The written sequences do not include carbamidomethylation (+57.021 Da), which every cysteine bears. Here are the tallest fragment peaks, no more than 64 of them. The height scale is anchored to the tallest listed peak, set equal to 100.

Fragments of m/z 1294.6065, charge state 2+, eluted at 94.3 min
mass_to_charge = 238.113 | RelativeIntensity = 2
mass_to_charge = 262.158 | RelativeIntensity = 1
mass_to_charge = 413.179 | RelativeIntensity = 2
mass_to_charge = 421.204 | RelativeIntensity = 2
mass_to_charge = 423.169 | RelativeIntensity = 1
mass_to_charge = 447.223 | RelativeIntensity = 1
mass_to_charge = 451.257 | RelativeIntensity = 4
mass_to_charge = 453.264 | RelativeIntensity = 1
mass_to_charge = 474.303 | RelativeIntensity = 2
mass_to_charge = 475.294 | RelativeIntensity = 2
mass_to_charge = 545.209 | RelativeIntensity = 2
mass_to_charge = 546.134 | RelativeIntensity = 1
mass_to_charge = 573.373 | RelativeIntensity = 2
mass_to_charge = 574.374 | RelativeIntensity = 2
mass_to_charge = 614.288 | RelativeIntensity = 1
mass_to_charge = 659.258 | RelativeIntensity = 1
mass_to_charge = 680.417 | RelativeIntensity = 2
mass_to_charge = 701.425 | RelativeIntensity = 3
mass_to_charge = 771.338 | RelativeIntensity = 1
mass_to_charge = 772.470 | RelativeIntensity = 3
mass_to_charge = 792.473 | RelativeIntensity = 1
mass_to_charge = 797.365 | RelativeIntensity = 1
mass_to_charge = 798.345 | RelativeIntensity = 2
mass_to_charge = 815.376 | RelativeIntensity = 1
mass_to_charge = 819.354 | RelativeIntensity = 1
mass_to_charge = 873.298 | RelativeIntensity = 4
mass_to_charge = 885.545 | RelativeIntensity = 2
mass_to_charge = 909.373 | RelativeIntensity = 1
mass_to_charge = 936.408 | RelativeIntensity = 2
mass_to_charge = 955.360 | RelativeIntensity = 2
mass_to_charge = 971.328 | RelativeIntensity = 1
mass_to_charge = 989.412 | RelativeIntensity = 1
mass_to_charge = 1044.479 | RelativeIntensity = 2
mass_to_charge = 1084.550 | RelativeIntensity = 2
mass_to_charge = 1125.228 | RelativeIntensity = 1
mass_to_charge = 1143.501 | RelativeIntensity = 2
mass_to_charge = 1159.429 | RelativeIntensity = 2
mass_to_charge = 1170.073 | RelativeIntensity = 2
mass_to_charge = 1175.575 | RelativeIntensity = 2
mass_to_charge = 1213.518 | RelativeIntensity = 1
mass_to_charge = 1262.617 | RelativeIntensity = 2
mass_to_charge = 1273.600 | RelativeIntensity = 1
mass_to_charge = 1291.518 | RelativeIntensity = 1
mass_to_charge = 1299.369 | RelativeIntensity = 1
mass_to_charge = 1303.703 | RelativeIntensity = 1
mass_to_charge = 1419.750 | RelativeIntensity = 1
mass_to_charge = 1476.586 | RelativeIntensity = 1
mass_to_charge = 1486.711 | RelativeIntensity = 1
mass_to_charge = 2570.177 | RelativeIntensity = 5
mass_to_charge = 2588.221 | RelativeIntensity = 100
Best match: CYVDM[Oxidation]STVDADTVTELAQVIVSR
ID confidence: good, 90%
Competing matches: none in contention
Chemical formula: C108H178N28O41S2
Precursor mass error: -6.2 ppm
Explained intensity: 63%
Source protein: Cytokine-like nuclear factor N-PAC (GLYR1, A4FUF0)
Species: Bos taurus
Observed mass: 2587.198 Da
Interpreted peaks: 2588.221 is precursor | 873.298 is b(7) | 772.470 is y(7) | 701.425 is y(6) | 1262.617 is precursor-CH4SO²⁺ | 885.545 is y(8) | 474.303 is y(4) | 573.373 is y(5) | 423.169 is b(3)

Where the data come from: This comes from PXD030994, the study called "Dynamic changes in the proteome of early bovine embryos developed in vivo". Origin (species): Bos taurus. Sample conditions: strain: Holstein (donor dams); material: pooled embryos; setting: developed in vivo; time: blastocyst. Protease used: trypsin. Recorded on timsTOF Pro.